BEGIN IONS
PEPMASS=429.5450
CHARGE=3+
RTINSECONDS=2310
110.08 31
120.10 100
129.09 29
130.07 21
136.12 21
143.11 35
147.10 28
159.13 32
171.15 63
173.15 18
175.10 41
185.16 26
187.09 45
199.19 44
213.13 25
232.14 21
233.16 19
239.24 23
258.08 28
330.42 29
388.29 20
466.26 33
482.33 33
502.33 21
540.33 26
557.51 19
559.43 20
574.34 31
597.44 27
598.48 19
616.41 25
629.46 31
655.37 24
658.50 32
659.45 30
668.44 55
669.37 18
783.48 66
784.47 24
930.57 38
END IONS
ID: VADAFDAMYRK
Probability correct: 99%
Modifications: none
Chemical formula: C57H87N15O17S
Monoisotopic mass: 1285.6125 Da
Mass error: +0.5 ppm
Bonds covered: 7 of 10
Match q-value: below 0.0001
Source protein: ATP synthase F1, delta subunit protein (TGME49_284540, A0A125YKG0)
Residues: 163-173
Residues whose order the peaks leave open: V1-A2, D3-A4, Y9-R10
Labelled peaks: 147.10 y1, 466.26 y3, 597.44 y4, 668.44 y5, 783.48 y6, 930.57 y7, 171.15 b2, 129.09 y1-H2O, 143.11 a2, 120.10 immonium F, 136.12 immonium Y, 669.37 y5+i, 784.47 y6+i

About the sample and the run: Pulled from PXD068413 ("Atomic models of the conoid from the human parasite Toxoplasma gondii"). organism=Toxoplasma gondii. The enzyme used for digestion was trypsin. Note that the instrument was Orbitrap Eclipse. Fragment m/z values are accurate only to about 0.5.